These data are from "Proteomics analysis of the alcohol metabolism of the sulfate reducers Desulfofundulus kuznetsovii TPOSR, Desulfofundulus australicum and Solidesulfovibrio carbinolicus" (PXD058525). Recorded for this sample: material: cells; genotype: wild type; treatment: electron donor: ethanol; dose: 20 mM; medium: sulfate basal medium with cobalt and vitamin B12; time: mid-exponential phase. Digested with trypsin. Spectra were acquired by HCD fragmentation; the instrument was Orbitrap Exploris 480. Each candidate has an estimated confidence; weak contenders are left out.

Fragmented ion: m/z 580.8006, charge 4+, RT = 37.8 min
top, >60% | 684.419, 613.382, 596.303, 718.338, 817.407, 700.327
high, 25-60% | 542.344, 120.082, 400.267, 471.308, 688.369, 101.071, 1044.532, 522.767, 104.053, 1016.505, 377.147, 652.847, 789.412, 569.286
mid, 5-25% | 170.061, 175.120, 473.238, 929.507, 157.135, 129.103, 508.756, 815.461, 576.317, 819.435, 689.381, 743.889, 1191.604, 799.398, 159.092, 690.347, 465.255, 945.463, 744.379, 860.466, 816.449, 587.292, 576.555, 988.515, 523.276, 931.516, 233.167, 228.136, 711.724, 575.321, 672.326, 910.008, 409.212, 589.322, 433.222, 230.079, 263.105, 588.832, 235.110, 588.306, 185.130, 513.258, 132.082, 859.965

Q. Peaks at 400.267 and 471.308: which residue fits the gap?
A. It works out to 71.041, which fits alanine (A) (residue mass 71.037).

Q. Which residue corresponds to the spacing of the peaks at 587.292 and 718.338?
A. Gap 131.046: methionine (M), residue mass 131.040.

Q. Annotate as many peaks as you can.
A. 175.120 [y1 +R]; 400.267 [y3 +PK]; 471.308 [y4 +A]; 542.344 [y5 +A]; 613.382 [y6 +A]; 684.419 [y7 +A]; 815.461 [y8 +M]; 929.507 [y9 +N]; 465.255 [y9^2]; 1044.532 [y10 +D]; 522.767 [y10^2]; 1191.604 [y11 +F]; 596.303 [y11^2]; 652.847 [y12^2 +I]; 688.369 [y13^2 +A]; 433.222 [b3 +EFR]; 587.292 [b5 +PG]; 718.338 [b6 +M]; 817.407 [b7 +V]; 409.212 [b7^2]; 945.463 [b8 +Q]; 473.238 [b8^2]; 1016.505 [b9 +A]; 508.756 [b9^2]; 743.889 [y14-NH3^2]; 569.286 [b5-H2O]; 700.327 [b6-H2O]; 799.398 [b7-H2O]; 690.347 [a6]; 789.412 [a7]; 988.515 [a9]; 157.135 [internal AI-CO]; 185.130 [internal AI]; 228.136 [internal VQ]; 230.079 [internal DN]; 235.110 [internal FD-CO]; 263.105 [internal FD]; 377.147 [internal FDN]; 101.071 [immonium Q]; 104.053 [immonium M]; 120.082 [immonium F]

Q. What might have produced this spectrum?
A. EFRPGMVQAIFDNMAAAAPKR [near certain]